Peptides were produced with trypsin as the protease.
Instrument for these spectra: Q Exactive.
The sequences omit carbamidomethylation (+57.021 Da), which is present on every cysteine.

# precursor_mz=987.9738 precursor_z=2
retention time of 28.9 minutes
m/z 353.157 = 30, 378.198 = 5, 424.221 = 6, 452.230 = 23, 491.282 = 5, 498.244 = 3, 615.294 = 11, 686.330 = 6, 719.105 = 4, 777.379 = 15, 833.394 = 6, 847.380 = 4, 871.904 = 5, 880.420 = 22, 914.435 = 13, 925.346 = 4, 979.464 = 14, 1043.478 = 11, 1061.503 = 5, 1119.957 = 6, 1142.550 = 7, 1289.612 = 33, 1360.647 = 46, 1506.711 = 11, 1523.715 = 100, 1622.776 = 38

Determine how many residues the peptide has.
Residue count: 18.

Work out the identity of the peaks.
y4 (378.20), y5 (491.28), y8 (777.38), y9 (914.44), y10 (1043.48), y11 (1142.55), y12 (1289.61), y13 (1360.65), y14 (1523.72), y15 (1622.78), y16(2+) (880.42), b3 (353.16), b4 (452.23), b5 (615.29), b6 (686.33), b7 (833.39), b9 (1061.50), y14-17 (1506.71), y16-17(2+) (871.90), prec-17(2+) (979.46)

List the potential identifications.
1) NTHVYAFVEHGNDLGSSK: very strong

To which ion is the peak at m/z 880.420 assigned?
mz=880.420; ion=y16(2+); description=the last 16 residues (HVYAFVEHGNDLGSSK), charge 2+

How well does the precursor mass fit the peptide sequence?
The error is +5.0 ppm relative to the theoretical m/z of 987.9689.

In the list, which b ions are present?
b3, b4, b5, b6, b7 and b9.

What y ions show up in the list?
y4, y5, y8, y9, y10, y11, y12, y13, y14, y15 and y16.